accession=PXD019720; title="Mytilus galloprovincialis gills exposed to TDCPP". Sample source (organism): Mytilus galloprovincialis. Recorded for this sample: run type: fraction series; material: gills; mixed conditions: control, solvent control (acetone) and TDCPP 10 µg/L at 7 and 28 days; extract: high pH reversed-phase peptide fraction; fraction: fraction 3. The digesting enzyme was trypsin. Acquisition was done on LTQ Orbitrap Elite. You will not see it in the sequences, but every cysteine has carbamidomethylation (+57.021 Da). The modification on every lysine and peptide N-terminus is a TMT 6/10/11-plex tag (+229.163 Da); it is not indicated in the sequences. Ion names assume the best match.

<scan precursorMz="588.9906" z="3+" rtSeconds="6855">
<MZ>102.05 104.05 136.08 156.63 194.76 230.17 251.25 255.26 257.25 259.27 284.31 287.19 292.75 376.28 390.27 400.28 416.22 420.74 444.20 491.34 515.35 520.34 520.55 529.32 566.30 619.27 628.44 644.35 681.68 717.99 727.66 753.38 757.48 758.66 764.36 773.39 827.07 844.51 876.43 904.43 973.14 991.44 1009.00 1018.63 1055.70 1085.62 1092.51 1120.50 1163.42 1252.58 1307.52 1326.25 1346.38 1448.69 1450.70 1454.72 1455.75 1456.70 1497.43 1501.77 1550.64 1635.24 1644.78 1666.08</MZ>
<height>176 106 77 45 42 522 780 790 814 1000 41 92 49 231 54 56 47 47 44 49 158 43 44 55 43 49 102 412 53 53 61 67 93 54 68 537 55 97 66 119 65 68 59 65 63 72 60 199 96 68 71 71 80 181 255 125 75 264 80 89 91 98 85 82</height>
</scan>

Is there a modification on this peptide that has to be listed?
No, none.

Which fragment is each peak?
102.05 immonium E; 104.05 immonium M; 230.17 cleaved tag; 287.19 b1; 376.28 y1; 400.28 b2; 515.35 y2-NH3; 529.32 b3; 628.44 y3-NH3; 644.35 b4; 757.48 y4-NH3; 773.39 b5; 844.51 y5-NH3; 876.43 a6; 904.43 b6; 1092.51 a8; 1120.50 b8

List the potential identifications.
GLEDEMSELRK
Probability correct: 99%
Alternatives: nothing close

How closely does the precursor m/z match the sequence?
m/z (calc) = 588.9904; error = +0.4 ppm.

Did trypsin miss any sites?
Yes; the enzyme missed 1, after R10.